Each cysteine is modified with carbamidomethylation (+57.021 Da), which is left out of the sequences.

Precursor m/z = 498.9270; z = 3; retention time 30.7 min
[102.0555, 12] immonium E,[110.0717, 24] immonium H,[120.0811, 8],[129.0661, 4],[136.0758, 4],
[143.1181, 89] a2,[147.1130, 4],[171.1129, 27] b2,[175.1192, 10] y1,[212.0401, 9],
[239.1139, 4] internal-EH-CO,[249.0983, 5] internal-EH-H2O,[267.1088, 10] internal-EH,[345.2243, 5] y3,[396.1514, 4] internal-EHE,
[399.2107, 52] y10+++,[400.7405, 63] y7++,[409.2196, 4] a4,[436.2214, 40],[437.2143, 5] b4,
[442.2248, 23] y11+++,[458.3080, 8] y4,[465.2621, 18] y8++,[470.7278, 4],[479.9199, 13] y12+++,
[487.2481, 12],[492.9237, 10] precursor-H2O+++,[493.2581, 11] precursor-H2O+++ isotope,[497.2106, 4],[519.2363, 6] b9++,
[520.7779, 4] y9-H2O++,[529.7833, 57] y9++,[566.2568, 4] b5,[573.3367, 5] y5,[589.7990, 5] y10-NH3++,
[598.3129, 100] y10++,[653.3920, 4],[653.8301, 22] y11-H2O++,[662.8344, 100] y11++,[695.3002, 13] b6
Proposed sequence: GLEHEEARDLLGR (prob. 0.99)
Modified residues: none | Formula: C62H103N21O22 | Calculated monoisotopic mass: 1493.7587 Da | Precursor mass error: +0.3 ppm | Matched intensity: 88% | Cleavages seen: 10 of 12 | Organism: Homo sapiens

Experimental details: The material is from Homo sapiens. Conditions of this sample: strain: U2OS; material: cells; method: Q Exactive HF; fraction: F2. The protease here was trypsin. Fragmentation type: HCD.